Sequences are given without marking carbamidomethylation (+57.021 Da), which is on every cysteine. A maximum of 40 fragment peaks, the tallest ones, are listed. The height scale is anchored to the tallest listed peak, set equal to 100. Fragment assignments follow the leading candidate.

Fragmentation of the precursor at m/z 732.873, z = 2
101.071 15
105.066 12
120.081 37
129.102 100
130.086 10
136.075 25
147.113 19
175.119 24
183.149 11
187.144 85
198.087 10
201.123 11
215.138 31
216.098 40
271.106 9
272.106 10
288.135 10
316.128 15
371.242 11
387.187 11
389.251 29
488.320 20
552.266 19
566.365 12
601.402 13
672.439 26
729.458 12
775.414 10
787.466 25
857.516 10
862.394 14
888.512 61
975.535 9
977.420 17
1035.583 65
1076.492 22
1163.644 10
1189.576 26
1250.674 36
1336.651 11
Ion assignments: 147.113 is y1 +K, 552.266 is y4 +FEE, 862.394 is y6 +YF, 977.420 is y7 +D, 1076.492 is y8 +V, 1336.651 is y10 +FI, 389.251 is b3 +KFI, 488.320 is b4 +V, 1189.576 is b9, 129.102 is y1-H2O, 130.086 is y1-NH3, 387.187 is y3-H2O, 371.242 is b3-H2O, 120.081 is imm F, 136.075 is imm Y
Match: KFIVDYFFEEK 99%
Explained intensity: 39%; Cleavages seen: 7 of 10; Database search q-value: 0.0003; Order taken from the database: F2-I3, Y6-F7, F8-E9

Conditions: The sample is from Mus musculus. Recorded for this sample: material: whole brain lysate immunoprecipitate; treatment: anti-Gαo IP, GTPγS; dose: 100 µM nucleotide; extract: gel plug in-gel tryptic digest. The protease here was trypsin. Instrument for these spectra: Q Exactive Plus.